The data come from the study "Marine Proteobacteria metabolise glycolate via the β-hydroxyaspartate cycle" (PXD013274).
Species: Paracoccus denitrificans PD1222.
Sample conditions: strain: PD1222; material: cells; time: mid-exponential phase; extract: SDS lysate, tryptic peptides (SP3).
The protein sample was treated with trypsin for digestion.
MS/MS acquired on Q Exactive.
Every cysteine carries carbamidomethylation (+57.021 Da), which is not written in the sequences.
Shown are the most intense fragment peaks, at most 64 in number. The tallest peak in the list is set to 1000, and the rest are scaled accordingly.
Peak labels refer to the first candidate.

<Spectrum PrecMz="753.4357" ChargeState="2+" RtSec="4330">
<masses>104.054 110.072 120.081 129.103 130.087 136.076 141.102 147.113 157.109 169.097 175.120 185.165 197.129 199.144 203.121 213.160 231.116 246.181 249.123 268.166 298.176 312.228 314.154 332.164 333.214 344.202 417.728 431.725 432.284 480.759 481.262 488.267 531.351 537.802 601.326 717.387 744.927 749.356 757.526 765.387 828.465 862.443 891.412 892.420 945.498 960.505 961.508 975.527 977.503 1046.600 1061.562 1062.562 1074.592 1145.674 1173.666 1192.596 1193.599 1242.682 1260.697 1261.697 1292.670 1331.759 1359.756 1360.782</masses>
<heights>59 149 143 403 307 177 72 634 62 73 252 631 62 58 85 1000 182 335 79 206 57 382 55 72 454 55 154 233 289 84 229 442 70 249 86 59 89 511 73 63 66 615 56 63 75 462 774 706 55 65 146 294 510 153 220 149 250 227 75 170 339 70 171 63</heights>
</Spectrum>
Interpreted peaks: 147.113: y1 | 246.181: y2 | 333.214: y3 | 432.284: y4 | 531.351: y5 | 757.526: y7 | 749.356: b7 | 862.443: b8 | 431.725: b8++ | 975.527: b9 | 488.267: b9++ | 1074.592: b10 | 537.802: b10++ | 1173.666: b11 | 1260.697: b12 | 1359.756: b13 | 129.103: y1-H2O | 130.087: y1-NH3 | 1331.759: y13-H2O | 1242.682: b12-H2O | 1046.600: a10 | 1145.674: a11 | 744.927: precursor-NH3++ | 185.165: internal-IV-CO | 199.144: internal-VV | 213.160: internal-IV | 312.228: internal-IVV | 136.076: immonium Y
Top candidate: RYASVGDIIVVSVK
Certainty: near certain, 99%
Lower-ranked matches: none close
Modified residues: none
Elemental formula: C68H116N18O20
Calculated mass: 1504.8613 Da
Matched intensity: 63%
Bonds covered: 7 of 13
Neutral mass: 1504.857 Da